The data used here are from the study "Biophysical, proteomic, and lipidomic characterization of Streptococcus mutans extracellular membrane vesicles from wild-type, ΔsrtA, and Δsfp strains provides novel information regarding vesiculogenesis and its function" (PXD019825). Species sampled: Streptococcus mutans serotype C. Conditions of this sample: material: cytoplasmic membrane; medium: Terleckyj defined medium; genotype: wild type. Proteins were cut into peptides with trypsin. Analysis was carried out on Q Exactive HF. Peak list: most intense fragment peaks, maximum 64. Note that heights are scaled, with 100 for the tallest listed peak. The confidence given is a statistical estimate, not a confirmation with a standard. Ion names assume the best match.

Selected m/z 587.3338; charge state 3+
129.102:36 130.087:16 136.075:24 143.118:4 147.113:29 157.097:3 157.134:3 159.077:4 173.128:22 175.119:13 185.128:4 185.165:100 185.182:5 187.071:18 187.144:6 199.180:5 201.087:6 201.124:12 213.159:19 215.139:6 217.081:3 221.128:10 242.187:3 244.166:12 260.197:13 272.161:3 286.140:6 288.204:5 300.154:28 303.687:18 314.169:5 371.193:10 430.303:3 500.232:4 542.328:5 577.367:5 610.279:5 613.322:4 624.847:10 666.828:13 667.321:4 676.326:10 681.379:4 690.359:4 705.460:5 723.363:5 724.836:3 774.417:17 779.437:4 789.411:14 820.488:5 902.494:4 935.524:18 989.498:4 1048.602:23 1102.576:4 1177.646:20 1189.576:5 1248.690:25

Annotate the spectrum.
147.113 = y1+ +K, 260.197 = y2+ +I, 430.303 = y4+ +AV, 577.367 = y5+ +F, 705.460 = y6+ +K, 820.488 = y7+ +D, 935.524 = y8+ +D, 1048.602 = y9+ +I, 1177.646 = y10+ +E, 1248.690 = y11+ +A, 624.847 = y11++, 681.379 = y12++ +I, 774.417 = y14++ +GE, 213.159 = b2+ +LV, 129.102 = y1-H2O+, 130.087 = y1-NH3+, 185.165 = a2+, 242.187 = a3+, 157.097 = VG internal, 157.134 = IA-CO internal, 159.077 = GE-CO internal, 185.128 = IA internal, 187.071 = GE internal, 201.087 = AE internal, 286.140 = VGE internal, 300.154 = GEI internal, 314.169 = EIA internal, 371.193 = GEIA internal

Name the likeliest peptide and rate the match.
LVGEIAEIDDKFAVIK
Certainty: near certain
Other contenders: n/a

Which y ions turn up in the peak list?
y1, y2, y4, y5, y6, y7, y8, y9, y10, y11, y12 and y14.

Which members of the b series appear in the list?
b2.

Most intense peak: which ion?
What appears at m/z 185.165 is a2+, namely the first 2 residues (LV), charge 1+, minus CO.